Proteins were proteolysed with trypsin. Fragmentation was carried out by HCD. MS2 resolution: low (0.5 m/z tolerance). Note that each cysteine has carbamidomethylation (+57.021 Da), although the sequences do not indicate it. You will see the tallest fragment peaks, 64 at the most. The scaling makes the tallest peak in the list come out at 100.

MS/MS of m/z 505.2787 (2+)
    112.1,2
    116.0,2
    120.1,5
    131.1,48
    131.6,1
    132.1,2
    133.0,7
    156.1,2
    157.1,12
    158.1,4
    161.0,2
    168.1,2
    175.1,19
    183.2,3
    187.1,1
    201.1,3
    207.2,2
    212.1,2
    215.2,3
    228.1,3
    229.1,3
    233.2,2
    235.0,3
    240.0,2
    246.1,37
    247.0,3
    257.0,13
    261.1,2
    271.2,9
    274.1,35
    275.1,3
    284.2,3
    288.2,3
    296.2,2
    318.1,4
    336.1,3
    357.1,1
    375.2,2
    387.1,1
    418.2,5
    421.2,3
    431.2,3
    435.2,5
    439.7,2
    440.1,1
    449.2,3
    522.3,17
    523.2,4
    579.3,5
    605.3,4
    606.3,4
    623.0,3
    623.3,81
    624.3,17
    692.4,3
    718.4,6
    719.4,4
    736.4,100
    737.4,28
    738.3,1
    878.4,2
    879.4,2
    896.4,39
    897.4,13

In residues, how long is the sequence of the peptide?
It contains 8 residues.

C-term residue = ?
That is arginine (R).

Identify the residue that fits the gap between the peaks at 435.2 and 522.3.
They sit 87.1 apart, and that matches serine (S) (residue mass 87.0).

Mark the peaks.
- 175.1: y1
- 288.2: y2
- 435.2: y3
- 522.3: y4
- 623.3: y5
- 736.4: y6
- 896.4: y7
- 274.1: b2
- 387.1: b3
- 157.1: y1-H2O
- 271.2: y2-NH3
- 418.2: y3-NH3
- 605.3: y5-H2O
- 718.4: y6-H2O
- 878.4: y7-H2O
- 879.4: y7-NH3
- 257.0: b2-NH3
- 246.1: a2
- 120.1: F immonium
- 523.2: y4 iso1
- 624.3: y5 iso1
- 737.4: y6 iso1
- 897.4: y7 iso1

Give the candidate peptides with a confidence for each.
LCITSFLR, secure, 99%

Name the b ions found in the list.
b2 and b3.

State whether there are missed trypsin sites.
Missed cleavages: none.